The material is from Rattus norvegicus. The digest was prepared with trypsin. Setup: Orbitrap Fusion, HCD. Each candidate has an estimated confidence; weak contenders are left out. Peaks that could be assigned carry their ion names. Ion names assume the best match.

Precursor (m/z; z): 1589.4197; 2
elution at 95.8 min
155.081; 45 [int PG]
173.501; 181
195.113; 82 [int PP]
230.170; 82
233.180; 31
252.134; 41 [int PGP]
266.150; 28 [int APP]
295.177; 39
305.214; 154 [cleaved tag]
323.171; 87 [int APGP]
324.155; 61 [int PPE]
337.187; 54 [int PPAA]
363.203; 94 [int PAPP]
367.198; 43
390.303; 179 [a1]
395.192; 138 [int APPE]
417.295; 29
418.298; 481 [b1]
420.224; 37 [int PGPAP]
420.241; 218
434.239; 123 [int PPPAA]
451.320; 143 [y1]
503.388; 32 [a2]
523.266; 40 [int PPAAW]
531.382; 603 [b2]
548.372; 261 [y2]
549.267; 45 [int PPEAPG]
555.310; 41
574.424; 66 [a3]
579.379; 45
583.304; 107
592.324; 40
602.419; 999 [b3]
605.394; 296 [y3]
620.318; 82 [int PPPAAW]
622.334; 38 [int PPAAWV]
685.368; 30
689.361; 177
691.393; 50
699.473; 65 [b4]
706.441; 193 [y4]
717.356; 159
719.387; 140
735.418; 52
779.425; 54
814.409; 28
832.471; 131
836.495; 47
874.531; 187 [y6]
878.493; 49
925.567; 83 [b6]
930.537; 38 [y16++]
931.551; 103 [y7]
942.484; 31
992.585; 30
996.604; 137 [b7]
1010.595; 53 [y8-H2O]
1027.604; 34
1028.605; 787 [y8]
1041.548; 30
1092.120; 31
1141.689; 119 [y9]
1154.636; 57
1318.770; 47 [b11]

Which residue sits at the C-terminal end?
That is lysine (K).

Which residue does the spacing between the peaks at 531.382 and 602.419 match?
Observed 71.037, residue mass 71.037, matched to alanine (A).

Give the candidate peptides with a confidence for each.
[TMTpro]-LLAPPEAPGPAPPPAAWVIPGPATGPK[TMTpro] (confidence 0.99)

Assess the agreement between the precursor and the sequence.
A theoretical m/z of 1589.4196 puts the error at 0.0 ppm.

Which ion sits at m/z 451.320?
At m/z 451.320 the ion is y1, which denotes the last residue (K), charge 1+.

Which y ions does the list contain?
y1, y2, y3, y4, y6, y7, y8, y9 and y16.